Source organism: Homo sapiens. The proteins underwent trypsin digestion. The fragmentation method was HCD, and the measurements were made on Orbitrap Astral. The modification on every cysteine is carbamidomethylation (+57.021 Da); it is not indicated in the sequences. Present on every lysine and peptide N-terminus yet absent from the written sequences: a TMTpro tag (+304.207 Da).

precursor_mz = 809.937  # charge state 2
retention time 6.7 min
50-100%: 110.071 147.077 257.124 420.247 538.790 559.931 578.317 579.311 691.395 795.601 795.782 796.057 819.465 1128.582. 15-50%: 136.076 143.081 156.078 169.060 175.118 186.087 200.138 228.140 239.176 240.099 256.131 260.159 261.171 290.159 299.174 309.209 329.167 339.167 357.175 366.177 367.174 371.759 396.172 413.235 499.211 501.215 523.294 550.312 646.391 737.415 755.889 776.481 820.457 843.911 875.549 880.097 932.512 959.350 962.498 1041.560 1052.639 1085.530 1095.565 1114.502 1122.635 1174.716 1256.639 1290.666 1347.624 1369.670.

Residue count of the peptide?
The peptide is 12 residues long.

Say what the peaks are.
{"147.077": "y(1)+", "260.159": "y(2)+", "1041.560": "y(9)+", "420.247": "b(1)+", "578.317": "b(3)+", "691.395": "b(4)+", "819.465": "b(5)+", "357.175": "y(3)-NH3+", "1095.565": "y(10)-NH3+", "550.312": "a(3)+", "299.174": "internal QVA"}

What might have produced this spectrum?
DSAIQQQVANLQ
Certainty: very strong, 98%
Lower-ranked matches: none in contention

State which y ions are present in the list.
y1, y2 and y9.